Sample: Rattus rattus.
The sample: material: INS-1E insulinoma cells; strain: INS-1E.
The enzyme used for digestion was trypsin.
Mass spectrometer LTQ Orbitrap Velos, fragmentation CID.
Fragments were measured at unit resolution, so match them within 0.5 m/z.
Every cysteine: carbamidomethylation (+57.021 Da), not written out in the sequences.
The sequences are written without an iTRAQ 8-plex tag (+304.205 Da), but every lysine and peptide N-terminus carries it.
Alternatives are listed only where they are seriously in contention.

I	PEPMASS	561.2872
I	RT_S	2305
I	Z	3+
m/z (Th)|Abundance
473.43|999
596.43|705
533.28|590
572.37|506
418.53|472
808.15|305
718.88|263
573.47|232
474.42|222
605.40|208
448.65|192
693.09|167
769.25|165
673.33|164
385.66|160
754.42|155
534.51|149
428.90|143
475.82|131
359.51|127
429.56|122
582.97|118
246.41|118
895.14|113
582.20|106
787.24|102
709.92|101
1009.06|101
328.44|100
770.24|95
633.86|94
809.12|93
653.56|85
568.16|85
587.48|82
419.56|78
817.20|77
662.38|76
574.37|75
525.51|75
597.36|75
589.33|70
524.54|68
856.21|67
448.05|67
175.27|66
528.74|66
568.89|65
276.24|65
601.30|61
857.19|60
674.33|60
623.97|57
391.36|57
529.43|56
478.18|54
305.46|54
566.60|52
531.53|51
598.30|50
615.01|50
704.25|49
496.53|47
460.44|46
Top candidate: LDCDSNTVNLAR
Estimated probability: 0.99
Runners-up: none close
Modified residues: only the fixed ones
Formula: C61[13C]7H116N21[15N]O25S
Precursor error: -0.6 ppm
Cleavages seen: 10 of 11
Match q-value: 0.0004
Residues whose order the peaks leave open: C3-D4
Annotated peaks:
y1 175.27
y4 473.43
y5 572.37
y6 673.33
y7 787.24
b1 418.53
b2 533.28
b4 808.15
b8^2 605.40
b9^2 662.38
b10^2 718.88
b11^2 754.42
y8-H2O^2 428.90
b8-H2O^2 596.43
b9-H2O^2 653.56
b10-H2O^2 709.92
b1 iso1 419.56
y4 iso1 474.42
y5 iso1 573.47
y6 iso1 674.33
b4 iso1 809.12